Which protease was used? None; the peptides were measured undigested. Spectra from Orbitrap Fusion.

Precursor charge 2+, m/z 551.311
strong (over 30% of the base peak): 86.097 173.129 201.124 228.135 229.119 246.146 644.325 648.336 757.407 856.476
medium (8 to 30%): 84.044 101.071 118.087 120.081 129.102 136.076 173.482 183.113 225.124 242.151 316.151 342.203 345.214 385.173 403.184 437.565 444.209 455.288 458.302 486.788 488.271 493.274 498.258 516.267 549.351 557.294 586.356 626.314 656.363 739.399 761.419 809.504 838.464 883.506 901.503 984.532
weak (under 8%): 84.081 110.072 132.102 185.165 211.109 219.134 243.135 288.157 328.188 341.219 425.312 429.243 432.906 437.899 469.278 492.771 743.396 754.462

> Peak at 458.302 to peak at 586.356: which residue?
Observed difference: 128.054. Matching residue: glutamine (Q). Residue mass: 128.059.

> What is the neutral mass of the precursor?
Subtract 1.00728 from the m/z and multiply the result by 2: 1100.607 Da.

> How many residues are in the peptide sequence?
10 amino acid residues.

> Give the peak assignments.
y1 (118.09); y2 (246.15); y3 (345.21); y4 (458.30); y5 (586.36); y8 (901.50); b2 (201.12); b3 (288.16); b4 (403.18); b5 (516.27); b6 (644.33); b7 (757.41); b8 (856.48); b9 (984.53); y2-18 (228.14); y2-17 (229.12); y3-17 (328.19); b2-18 (183.11); b4-18 (385.17); b5-18 (498.26); b6-18 (626.31); b7-18 (739.40); b8-18 (838.46); a2 (173.13); a5 (488.27); IQ internal (242.15); LSD internal (316.15); QIV internal (341.22); SDIQ internal (444.21); QIVQ internal (469.28); Q-17 immonium (84.04); L/I immonium (86.10); Q immonium (101.07)

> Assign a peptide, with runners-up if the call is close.
SLSDIQIVQV - 0.99

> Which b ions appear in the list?
b2, b3, b4, b5, b6, b7, b8 and b9.

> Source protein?
Probable E3 ubiquitin-protein ligase HERC4 (HERC4, Q5GLZ8), residues 133 to 142.